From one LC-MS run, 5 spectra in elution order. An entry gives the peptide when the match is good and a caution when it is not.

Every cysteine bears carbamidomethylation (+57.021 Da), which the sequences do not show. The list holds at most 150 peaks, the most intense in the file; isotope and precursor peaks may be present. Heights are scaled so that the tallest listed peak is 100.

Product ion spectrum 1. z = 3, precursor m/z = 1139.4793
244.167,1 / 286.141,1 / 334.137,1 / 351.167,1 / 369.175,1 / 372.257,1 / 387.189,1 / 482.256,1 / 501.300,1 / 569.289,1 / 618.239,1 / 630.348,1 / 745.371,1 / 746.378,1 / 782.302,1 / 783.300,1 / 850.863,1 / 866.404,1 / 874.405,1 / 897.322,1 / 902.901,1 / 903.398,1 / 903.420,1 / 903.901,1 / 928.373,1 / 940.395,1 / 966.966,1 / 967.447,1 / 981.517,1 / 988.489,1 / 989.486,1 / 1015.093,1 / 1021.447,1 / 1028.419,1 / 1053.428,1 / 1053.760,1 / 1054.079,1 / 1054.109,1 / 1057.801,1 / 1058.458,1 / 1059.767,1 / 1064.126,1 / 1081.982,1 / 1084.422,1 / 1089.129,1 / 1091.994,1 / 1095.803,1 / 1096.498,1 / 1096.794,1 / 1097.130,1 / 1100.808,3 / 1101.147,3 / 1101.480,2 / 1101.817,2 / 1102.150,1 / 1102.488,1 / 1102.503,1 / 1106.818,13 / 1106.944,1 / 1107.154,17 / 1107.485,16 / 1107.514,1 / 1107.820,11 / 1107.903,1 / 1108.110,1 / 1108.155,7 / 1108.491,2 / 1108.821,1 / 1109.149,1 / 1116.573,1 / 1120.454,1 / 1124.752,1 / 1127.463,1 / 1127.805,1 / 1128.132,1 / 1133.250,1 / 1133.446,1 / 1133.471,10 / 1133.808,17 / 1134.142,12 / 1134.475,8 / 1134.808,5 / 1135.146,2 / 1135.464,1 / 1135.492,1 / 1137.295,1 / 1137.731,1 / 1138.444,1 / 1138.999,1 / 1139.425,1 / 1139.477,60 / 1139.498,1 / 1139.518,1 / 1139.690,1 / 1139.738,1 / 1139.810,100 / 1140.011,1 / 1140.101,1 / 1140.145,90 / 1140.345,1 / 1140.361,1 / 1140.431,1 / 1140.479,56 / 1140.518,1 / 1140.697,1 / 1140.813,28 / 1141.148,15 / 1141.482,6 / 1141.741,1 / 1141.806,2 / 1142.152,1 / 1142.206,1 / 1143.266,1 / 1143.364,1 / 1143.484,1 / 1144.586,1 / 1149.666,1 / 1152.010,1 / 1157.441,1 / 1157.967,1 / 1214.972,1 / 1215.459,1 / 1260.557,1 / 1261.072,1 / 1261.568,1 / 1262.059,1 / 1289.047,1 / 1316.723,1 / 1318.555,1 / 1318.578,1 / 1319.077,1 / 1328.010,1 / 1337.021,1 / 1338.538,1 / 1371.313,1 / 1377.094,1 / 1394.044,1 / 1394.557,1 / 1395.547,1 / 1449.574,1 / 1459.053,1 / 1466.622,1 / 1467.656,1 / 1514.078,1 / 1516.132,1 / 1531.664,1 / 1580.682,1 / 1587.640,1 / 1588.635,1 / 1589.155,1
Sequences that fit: no confident match

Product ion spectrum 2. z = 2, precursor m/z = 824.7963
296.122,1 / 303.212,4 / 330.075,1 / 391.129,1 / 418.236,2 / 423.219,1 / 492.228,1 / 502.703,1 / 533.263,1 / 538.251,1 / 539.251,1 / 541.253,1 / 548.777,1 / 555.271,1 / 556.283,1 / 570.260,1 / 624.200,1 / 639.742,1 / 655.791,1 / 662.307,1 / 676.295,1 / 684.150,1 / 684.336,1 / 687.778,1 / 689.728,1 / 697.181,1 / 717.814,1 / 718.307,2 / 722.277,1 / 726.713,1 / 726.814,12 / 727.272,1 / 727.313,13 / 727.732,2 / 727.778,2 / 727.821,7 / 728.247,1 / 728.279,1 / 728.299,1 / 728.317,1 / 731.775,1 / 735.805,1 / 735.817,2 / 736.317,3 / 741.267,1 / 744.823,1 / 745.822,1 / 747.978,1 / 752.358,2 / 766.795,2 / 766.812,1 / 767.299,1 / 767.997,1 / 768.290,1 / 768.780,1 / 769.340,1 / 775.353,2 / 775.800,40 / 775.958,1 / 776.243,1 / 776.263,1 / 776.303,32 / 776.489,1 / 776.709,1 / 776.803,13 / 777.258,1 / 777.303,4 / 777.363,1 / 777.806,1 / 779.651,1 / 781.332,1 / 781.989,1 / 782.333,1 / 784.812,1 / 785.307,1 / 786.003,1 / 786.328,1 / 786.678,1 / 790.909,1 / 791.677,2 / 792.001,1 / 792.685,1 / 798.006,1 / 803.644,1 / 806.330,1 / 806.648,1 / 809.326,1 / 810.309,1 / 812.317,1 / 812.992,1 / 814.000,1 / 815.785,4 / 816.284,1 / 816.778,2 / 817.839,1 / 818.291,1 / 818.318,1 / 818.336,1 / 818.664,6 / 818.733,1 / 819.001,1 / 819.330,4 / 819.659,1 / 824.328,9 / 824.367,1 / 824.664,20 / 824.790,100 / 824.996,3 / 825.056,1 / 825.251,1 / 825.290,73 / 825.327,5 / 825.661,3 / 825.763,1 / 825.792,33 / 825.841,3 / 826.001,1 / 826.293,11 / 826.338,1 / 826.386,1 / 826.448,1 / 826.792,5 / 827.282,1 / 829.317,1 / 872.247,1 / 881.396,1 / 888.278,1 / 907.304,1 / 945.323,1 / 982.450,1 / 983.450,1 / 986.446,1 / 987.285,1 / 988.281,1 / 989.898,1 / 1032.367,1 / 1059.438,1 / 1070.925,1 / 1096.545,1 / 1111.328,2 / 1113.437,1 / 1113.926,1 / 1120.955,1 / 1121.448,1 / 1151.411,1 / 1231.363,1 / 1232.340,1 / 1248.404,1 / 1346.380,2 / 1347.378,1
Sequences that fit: not identified

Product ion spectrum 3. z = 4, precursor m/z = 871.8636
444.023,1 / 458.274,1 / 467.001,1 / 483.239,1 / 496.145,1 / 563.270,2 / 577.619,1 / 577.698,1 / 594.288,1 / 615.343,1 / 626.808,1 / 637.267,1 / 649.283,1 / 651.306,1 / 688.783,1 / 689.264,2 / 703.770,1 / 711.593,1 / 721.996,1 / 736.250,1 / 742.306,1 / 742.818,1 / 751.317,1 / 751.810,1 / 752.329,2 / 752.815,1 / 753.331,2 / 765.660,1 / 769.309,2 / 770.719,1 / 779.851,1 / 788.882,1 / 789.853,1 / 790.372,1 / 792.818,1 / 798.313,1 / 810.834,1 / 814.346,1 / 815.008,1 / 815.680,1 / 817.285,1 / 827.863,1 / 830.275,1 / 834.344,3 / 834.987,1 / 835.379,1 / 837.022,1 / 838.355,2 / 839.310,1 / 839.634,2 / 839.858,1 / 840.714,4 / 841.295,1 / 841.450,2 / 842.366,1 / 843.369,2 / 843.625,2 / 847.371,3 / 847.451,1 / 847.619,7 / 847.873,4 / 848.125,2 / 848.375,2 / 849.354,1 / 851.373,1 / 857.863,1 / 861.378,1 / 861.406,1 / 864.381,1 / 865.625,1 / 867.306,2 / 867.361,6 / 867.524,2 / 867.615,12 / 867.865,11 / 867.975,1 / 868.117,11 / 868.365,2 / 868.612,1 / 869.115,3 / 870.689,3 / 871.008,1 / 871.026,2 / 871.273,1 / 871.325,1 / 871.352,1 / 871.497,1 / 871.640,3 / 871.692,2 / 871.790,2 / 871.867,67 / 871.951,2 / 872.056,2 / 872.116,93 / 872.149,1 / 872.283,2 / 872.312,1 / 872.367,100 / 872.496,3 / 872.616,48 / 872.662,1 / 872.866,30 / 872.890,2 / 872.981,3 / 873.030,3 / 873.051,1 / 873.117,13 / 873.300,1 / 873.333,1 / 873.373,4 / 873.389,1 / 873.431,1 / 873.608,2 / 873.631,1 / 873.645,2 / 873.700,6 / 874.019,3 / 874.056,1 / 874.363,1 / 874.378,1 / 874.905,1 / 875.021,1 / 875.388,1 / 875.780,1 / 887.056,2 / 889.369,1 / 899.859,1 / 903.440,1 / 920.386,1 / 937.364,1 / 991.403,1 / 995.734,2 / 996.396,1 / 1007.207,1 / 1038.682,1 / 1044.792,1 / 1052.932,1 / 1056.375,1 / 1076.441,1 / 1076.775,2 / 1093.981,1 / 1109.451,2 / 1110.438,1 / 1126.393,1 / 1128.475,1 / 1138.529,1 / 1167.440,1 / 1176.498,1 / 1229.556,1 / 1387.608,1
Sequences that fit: unidentified

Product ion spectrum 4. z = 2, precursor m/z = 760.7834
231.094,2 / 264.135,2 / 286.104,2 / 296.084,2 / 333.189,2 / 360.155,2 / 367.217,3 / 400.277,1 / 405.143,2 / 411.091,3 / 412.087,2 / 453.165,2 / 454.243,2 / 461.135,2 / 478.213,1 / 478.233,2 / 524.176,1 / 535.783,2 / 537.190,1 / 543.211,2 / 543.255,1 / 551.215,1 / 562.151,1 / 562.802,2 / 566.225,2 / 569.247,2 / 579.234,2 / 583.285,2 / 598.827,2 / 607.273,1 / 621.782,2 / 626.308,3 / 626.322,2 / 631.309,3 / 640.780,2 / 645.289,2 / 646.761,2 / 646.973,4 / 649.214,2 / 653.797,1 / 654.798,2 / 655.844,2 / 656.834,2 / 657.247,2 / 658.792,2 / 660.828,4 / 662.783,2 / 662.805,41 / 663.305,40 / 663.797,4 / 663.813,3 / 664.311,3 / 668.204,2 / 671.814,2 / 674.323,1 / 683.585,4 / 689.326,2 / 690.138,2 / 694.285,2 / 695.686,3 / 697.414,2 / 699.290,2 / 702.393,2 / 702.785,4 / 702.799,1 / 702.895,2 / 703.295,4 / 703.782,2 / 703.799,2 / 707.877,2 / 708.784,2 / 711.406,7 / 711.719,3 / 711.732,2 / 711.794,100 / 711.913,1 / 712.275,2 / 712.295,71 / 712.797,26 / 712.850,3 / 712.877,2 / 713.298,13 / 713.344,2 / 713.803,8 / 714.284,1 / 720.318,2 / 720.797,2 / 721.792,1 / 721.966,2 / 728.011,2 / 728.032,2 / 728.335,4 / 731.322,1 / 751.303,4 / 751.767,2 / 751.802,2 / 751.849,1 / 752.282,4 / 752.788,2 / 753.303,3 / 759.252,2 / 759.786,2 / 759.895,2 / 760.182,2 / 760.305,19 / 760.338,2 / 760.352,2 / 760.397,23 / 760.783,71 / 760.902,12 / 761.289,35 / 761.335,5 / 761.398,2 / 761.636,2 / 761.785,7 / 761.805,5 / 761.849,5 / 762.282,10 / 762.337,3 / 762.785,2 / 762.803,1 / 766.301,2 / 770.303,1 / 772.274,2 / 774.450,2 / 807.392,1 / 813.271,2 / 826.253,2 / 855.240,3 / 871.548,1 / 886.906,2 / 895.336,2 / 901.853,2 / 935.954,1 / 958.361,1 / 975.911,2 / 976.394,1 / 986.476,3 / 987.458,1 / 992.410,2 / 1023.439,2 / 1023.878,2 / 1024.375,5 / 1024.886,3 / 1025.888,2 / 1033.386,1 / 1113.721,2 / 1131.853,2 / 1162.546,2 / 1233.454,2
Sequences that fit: not identified

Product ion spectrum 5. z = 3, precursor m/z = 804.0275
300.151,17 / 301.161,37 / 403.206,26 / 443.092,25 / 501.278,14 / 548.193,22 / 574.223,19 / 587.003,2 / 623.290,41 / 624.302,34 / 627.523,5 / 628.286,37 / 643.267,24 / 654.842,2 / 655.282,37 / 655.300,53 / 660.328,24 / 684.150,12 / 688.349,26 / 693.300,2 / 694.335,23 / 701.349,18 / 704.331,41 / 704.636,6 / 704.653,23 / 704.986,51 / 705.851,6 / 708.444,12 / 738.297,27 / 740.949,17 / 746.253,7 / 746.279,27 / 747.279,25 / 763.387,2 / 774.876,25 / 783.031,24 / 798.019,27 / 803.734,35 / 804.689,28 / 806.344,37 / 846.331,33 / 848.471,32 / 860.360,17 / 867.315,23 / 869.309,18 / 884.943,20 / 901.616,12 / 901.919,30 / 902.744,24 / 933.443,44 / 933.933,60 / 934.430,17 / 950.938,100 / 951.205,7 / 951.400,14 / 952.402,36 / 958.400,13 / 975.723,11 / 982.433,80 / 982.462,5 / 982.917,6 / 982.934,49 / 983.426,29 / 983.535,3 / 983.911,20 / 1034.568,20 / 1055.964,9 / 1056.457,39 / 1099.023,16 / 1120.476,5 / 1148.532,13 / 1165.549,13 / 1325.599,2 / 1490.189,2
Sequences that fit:
#1 GLEFPM[+15.9949]TDLDM[+15.9949]LS[+79.9663]PIHTPQR (55%)
#2 other (45%)
Fragment assignments: b3 at 300.15, y4 at 501.28, precursor-H2O 3+ at 798.02, y7 at 848.47, y16-H3PO4 2+ at 933.44, y16 2+ at 982.43, y16 2+ isotope at 982.93, y17 2+ at 1055.96, y18 2+ at 1120.48

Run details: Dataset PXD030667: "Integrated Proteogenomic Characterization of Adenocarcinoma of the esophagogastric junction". organism=Homo sapiens. Proteolysis was carried out with trypsin. Instrument | autoflex.